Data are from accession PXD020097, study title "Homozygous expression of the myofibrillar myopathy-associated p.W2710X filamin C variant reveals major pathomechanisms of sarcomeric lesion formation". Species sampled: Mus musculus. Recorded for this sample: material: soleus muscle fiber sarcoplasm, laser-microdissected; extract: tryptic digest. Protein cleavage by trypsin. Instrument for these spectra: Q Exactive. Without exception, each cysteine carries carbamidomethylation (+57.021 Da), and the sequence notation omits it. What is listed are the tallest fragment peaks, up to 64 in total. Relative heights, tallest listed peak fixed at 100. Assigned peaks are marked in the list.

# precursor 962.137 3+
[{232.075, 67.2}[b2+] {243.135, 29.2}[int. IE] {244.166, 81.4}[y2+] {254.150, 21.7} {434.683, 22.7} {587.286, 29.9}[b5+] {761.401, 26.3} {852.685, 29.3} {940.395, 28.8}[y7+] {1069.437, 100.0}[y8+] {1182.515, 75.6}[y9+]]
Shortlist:
* ACIELIEKPMGIFSILEEECMFPK [0.90]
Modifications: only the fixed ones
Calculated monoisotopic mass: 2883.3931 Da
Cleavages seen: 6 of 23
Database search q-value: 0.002
Neutral mass: 2883.389 Da
Termini: one end was not made by the enzyme
Residues whose order the peaks leave open: A1-C2, I3-L5, I6-I15, E18-F22, P23-K24